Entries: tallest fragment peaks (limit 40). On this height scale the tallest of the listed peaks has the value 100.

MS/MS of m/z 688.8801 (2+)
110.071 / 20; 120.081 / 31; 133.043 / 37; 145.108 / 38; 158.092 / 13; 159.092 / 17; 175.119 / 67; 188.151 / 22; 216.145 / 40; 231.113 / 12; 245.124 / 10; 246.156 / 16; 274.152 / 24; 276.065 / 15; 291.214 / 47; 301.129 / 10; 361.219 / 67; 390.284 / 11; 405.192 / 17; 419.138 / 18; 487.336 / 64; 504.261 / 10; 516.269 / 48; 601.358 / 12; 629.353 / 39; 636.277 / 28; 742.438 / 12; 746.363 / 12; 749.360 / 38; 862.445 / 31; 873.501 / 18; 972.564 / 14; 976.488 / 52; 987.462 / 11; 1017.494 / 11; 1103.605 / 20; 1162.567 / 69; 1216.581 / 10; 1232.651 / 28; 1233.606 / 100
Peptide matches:
#1 [+144.1021]-EMVQNLMVLR | almost certain, 99%
Modifications: an iTRAQ 4-plex tag on the N-terminus
Calculated mass: 1375.7438 Da
Precursor error: +1.4 ppm
Backbone bonds with an ion: 5 of 9
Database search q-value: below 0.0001
Precursor neutral mass: 1375.746 Da
Fragment matches: y1 175.119, whole tag 145.108, b1 274.152, y9 1103.605, y7 873.501, b2 405.192, a1 246.156, y8 972.564, y1-NH3 158.092, b5 746.363, b3 504.261

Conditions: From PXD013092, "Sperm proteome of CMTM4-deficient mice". Species: Mus musculus. Recorded for this sample: material: sperm; itraq mix: Cmtm4 knockout and wild type. Protease: trypsin. Data were collected on Q Exactive.